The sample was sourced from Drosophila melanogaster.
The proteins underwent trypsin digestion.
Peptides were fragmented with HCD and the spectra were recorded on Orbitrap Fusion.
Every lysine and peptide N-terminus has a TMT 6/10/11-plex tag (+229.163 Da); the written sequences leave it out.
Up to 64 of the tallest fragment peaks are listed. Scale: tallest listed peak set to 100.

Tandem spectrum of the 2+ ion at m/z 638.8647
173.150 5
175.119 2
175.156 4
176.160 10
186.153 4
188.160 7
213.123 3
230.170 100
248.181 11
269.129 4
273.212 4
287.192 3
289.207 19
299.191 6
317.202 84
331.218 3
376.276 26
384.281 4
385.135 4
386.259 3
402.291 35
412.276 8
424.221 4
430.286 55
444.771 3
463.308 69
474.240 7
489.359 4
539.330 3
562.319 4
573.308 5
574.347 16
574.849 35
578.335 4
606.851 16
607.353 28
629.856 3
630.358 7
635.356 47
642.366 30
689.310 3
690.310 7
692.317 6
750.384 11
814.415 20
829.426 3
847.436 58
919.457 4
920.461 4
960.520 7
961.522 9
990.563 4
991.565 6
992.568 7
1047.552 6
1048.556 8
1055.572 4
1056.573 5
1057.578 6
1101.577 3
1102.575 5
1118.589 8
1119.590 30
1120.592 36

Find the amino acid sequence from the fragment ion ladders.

Precursor m/z = 638.8647, charge = 2+, neutral mass = 1275.715 Da.

y series, read from the C-terminus, starting from water plus a proton (19.018):
y1 376.276: +357.258 = K(+229.16)
y2 463.308: +87.032 = S
y3 578.335: +115.027 = D
y4 635.356: +57.021 = G
y5 750.384: +115.028 = D
y6 847.436: +97.052 = P
y7 960.520: +113.084 = L/I
Last y ion to MH+: 316.20 = S with the terminal +229.16

From a start of one proton (1.007), the b ions read from the N-terminal end:
b1 317.202: +316.195 = S with the terminal +229.16
b2 430.286: +113.084 = L/I
b4 642.366: +212.080 = a gap consistent with D + P
b6 814.415: +172.049 = a gap consistent with D + G
End of the b ladder to MH+ - H2O: 444.30 = a gap consistent with K(+229.16) + S

The sequence assigned to this spectrum is SLPDGDSK, and its computed mass is 1275.708 Da. The steps do not tell L from I, so the letters chosen there are not shown by the ladders.

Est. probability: 90%
Peak assignments: y1 376.276, y2 463.308, y3 578.335, y4 635.356, y5 750.384, y6 847.436, y6^2+ 424.221, y7 960.520, b1 317.202, b2 430.286, b4 642.366, b6 814.415, y6-H2O 829.426, b2-H2O 412.276, a1 289.207, a2 402.291, prec-H2O^2+ 629.856, int. PDGD 385.135, intact tag 230.170